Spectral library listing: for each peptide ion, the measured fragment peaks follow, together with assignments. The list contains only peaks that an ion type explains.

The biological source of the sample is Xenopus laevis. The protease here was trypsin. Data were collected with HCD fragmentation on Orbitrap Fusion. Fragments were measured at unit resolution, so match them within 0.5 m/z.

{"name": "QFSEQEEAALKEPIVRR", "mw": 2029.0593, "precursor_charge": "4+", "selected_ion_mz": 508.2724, "MZ": [157.07,175.04,258.14,320.86,385.23,475.59,505.88,541.43,577.00,602.33,641.52,706.08,769.69], "RelativeIntensity": [0.70,0.35,0.25,0.48,0.58,0.88,0.51,0.95,1.00,0.28,0.83,0.47,0.29], "assignment": ["y1-H2O","y1","b2-H2O","y5^2+","y10^3+ or y6^2+","b8^2+","y8^2+","y9^2+","y10^2+","b5-H2O","y11^2+","y12^2+","y6 or y13^2+"]}
Estimated confidence: confident

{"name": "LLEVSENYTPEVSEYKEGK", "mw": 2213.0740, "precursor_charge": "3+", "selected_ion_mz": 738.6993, "MZ": [129.05,136.07,147.11,199.13,227.18,356.15,427.22,461.28,535.19,583.26,624.33,633.97,715.34,753.47,840.49,841.45,871.43,880.65,939.38,994.55,1165.52,1166.53,1266.55,1267.64], "RelativeIntensity": [0.38,0.24,0.11,0.97,0.69,0.34,0.11,0.14,0.11,0.32,0.15,0.11,0.11,0.14,0.25,0.14,0.11,0.23,0.12,0.13,1.00,0.50,0.22,0.15], "assignment": ["y1-H2O","imm Y","y1","a2","b2","b3","a4","y4","y9^2+","y10^2+","y5","y11^2+","y12^2+","y6","y7","y7 13C","y15-H2O^2+","y15^2+","y8","y17^2+","y10","y10 13C","y11","y11 13C"]}
Estimated confidence: confident

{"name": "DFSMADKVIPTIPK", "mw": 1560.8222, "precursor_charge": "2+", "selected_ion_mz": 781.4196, "MZ": [129.07,147.09,226.15,235.10,244.10,263.07,332.17,350.13,357.26,555.22,556.25,667.29,894.35,895.43,1007.47,1008.44,1010.58,1081.54,1205.58,1206.55,1318.67], "RelativeIntensity": [0.27,0.08,0.17,0.13,1.00,0.09,0.10,0.12,0.09,0.17,0.07,0.07,0.16,0.10,0.22,0.12,0.07,0.09,0.11,0.08,0.09], "assignment": ["y1-H2O","y1","y2-H2O","a2","y2","b2","b3-H2O","b3","y3","y5","y5 13C","b6","b8","b8 13C","b9","b9 13C","y9","y10","b11","b11 13C","b12"]}
Estimated confidence: confident